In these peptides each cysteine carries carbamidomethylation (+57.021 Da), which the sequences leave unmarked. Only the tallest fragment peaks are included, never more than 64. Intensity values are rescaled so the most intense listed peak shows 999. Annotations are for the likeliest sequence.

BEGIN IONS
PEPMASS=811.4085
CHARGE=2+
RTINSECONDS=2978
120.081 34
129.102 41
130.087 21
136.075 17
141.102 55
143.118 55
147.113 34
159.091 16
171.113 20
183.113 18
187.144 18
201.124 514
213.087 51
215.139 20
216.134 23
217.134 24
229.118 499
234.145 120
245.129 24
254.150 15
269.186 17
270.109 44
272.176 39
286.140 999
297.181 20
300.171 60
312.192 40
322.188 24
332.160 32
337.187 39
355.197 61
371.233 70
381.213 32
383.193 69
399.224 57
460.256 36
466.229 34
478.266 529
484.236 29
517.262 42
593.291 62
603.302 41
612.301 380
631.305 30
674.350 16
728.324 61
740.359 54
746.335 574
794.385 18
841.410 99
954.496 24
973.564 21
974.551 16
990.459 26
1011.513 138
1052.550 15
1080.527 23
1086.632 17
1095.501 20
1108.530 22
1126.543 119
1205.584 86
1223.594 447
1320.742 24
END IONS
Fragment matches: imm F at 120.081; y1-18 at 129.102; y1-17 at 130.087; internal-IG-28 at 143.118; y1 at 147.113; internal-IG at 171.113; internal-LT-28 at 187.144; a2 at 201.124; internal-PN(deam) at 213.087; internal-LT at 215.139; y2-18 at 216.134; internal-PF-28 at 217.134; b2 at 229.118; y2 at 234.145; internal-PF at 245.129; internal-PN(deam)G at 270.109; b3 at 286.140; internal-PFS at 332.160; y3 at 381.213; internal-GLPN(deam) at 383.193; b4 at 399.224; y4-18 at 460.256; y4 at 478.266; y5 at 593.291; y11-18^2 at 603.302; y11^2 at 612.301; internal-PN(deam)GLTF at 631.305; y6 at 740.359; y7 at 841.410; y8 at 954.496; y9 at 1011.513; y10-18 at 1108.530; y10 at 1126.543; y11-18 at 1205.584; y11 at 1223.594
Proposed peptide: DIGLPN(deam)GLTFDPFSK
How sure: 0.99
Modified residues: deamidation on N6
Monoisotopic mass: 1620.8035 Da
Mass error: -0.7 ppm
Explained intensity: 77%
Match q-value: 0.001
Measured neutral mass: 1620.802 Da

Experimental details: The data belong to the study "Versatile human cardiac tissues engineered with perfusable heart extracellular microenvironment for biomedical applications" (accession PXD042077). The biological source of the sample is Sus scrofa domesticus. Proteolysis was carried out with trypsin. The measurements used Q Exactive HF as the mass spectrometer and HCD for fragmentation.